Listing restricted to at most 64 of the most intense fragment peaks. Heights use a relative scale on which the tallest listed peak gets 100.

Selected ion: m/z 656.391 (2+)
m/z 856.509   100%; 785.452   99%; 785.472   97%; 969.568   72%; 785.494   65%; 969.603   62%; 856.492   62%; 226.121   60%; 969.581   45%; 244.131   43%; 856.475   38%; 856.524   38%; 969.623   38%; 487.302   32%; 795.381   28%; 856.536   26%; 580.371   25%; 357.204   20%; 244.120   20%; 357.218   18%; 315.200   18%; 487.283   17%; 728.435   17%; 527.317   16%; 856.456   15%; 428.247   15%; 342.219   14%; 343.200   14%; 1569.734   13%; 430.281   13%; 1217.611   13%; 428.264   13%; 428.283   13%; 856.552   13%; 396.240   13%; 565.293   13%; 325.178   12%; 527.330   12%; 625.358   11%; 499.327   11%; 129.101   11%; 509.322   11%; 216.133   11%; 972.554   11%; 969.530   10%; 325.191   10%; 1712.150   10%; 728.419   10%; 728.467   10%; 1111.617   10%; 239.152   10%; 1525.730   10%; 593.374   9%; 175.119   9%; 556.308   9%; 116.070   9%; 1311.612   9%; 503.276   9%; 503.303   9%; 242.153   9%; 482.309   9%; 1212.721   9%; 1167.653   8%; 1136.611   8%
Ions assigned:
y1 +R	175.12
y4 +AAL	430.28
y5 +G	487.30
y8 +AGL	728.44
y9 +G	785.47
y10 +A	856.49
y11 +L	969.58
y14 +SGV	1212.72
b3 +VSG	244.13
b4 +V	343.20
b6 +LA	527.32
y3-NH3	342.22
b3-H2O	226.12
b4-H2O	325.19
a3	216.13
a6	499.33
internal-LAG	242.15
internal-SGVL	357.22
Leading candidate: VSGVLAGAGLGAALR
Confidence: 99%
PTMs: none
Matched intensity: 33%
Backbone bonds with an ion: 9 of 14
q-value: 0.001
Organism: Homo sapiens
Precursor neutral mass: 1310.767 Da
Stretches of unproven order: S2-G3, A8-L10, A12-L14

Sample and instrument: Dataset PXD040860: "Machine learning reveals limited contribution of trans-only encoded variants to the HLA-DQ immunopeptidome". The analysed material came from Homo sapiens. The peptides went into the measurement without being digested by a protease. The measurements were made on TripleTOF 5600.